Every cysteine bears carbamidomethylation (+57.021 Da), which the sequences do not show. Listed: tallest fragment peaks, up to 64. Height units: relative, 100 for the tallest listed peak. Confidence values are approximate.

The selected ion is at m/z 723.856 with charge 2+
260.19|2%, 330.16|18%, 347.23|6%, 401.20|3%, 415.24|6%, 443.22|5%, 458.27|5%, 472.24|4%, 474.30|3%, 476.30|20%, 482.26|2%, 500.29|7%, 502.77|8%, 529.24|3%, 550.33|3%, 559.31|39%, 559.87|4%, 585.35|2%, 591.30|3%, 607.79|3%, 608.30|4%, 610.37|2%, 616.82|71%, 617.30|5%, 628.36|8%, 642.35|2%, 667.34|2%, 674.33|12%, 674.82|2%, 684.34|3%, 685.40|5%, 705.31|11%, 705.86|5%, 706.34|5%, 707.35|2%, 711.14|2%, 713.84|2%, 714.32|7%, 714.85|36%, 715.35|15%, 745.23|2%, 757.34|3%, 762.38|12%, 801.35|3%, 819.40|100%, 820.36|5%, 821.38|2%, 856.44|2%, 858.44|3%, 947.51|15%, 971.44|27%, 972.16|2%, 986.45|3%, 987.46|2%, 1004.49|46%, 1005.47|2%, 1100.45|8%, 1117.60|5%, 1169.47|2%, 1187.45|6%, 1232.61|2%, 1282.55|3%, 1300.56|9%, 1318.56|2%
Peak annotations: y8+ at 819.40, y12++ at 616.82, y10+ at 1004.49, y11++ at 559.31, precursor-H2O++ at 714.85, b10+ at 971.44, y4+ at 476.30, b3+ at 330.16, y9+ at 947.51, y7+ at 762.38, y13++ at 674.33, y6+ at 705.31, b13+ at 1300.56, y10++ at 502.77, b11+ at 1100.45, b6+ at 628.36, b5+ at 500.29, a4+ at 415.24, y3+ at 347.23, b12+ at 1187.45, b7+ at 685.40, y4-H2O+ at 458.27, b4+ at 443.22, y8+ iso1 at 820.36, y11+ at 1117.60, a5+ at 472.24, b13-H2O+ at 1282.55, y5+ at 591.30, y8-H2O+ at 801.35, y9++ at 474.30, y10-H2O+ at 986.45, b6-H2O+ at 610.37, b12-H2O+ at 1169.47, y12+ at 1232.61, y10+ iso1 at 1005.47, b5-H2O+ at 482.26, b9+ at 856.44, b7-H2O+ at 667.34, y2+ at 260.19
Call: VDDLGKGGNDESLK
Estimated confidence: almost certain, 99%
Competing matches: -
Modifications: none
Elemental formula: C59H99N17O25
Explained intensity: 86%
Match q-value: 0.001
Residues the ladder does not order: none

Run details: Digestion of the proteins employed trypsin. Expect fragment mass errors of up to 0.5 m/z.